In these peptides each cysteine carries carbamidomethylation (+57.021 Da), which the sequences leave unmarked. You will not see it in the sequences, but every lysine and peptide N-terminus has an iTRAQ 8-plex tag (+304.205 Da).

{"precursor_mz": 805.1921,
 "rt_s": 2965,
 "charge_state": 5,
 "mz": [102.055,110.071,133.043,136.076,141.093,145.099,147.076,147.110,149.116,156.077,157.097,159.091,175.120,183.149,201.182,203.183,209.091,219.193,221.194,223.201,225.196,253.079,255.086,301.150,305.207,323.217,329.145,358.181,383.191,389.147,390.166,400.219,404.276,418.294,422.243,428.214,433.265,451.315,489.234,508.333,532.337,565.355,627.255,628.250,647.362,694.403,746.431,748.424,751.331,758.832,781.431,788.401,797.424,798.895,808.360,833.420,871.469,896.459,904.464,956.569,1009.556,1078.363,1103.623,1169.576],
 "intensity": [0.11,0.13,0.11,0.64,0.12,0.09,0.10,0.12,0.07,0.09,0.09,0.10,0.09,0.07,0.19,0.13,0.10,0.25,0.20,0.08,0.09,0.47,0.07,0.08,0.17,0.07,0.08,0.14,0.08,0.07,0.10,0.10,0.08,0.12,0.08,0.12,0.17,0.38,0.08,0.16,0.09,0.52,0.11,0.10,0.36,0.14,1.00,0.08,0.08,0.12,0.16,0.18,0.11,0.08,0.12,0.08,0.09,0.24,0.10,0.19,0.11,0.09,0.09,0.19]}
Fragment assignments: immonium E = 102.055, immonium C(cam) = 133.043, immonium Y = 136.076, int VG = 157.097, int VGN[+0.9840]G = 329.145, int PIM[+15.9949] = 358.181, int CID = 389.147, b1 = 433.265, y1 = 451.315, y2 = 508.333, b2 = 532.337, y3 = 565.355, b3 = 647.362, y4 = 694.403, b4 = 746.431, y5 = 781.431, y13^2 = 798.895, y6 = 896.459, b6 = 956.569, y7 = 1009.556, b7 = 1103.623, y8 = 1169.576
Call: QVDVPIM[+15.9949]TNDDCNAVYGIVGN[+0.9840]GVVCIDSEGGK with an M+1 precursor [35%]; else QVDVPIM[+15.9949]TNDDCN[+0.9840]AVYGIVGN[+0.9840]GVVCIDSEGGK [20%]; else QVDVPIM[+15.9949]TN[+0.9840]DDCNAVYGIVGN[+0.9840]GVVCIDSEGGK [20%]
Neutral mass: 4020.924 Da (M+1 peak)

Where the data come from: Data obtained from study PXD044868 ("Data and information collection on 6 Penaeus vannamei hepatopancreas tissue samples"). The sample analysed here came from Penaeus vannamei. Recorded for this sample: material: hepatopancreas; treatment: white spot syndrome virus infection; time: 12 h post infection. Protease used: trypsin. MS used: Q Exactive HF.